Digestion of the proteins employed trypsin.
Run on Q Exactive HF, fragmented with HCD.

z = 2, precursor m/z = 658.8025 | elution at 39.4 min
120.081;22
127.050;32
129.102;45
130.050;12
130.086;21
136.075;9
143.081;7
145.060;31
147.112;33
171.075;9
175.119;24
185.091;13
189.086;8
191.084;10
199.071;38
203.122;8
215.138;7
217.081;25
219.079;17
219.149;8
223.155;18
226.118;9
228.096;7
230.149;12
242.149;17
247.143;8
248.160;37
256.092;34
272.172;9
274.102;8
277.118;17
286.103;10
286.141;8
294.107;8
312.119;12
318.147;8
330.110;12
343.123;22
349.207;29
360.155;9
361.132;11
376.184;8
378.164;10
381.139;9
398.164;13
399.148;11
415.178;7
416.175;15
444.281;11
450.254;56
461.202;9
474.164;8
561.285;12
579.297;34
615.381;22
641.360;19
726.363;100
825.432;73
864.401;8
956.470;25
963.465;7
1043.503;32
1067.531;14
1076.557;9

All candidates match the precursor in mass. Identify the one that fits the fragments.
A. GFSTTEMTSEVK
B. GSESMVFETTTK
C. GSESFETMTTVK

B fits best.

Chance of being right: 0.99
Assignments:
120.081 → imm(F)
127.050 → b_2-H2O+
129.102 → y_1-H2O+
130.086 → y_1-NH3+
145.060 → b_2+
147.112 → y_1+
189.086 → int. SE-CO
191.084 → int. SM-CO
199.071 → int. SE-H2O
217.081 → int. SE
219.079 → int. SM
219.149 → int. VF-CO
230.149 → y_2-H2O+
247.143 → int. VF
248.160 → y_2+
256.092 → b_3-H2O+
274.102 → b_3+
277.118 → int. FE
318.147 → int. SMV
343.123 → b_4-H2O+
349.207 → y_3+
360.155 → int. FET-H2O
361.132 → b_4+
376.184 → int. VFE
378.164 → int. FET
450.254 → y_4+
474.164 → b_5-H2O+
561.285 → y_5-H2O+
579.297 → y_5+
726.363 → y_6+
825.432 → y_7+
956.470 → y_8+
1043.503 → y_9+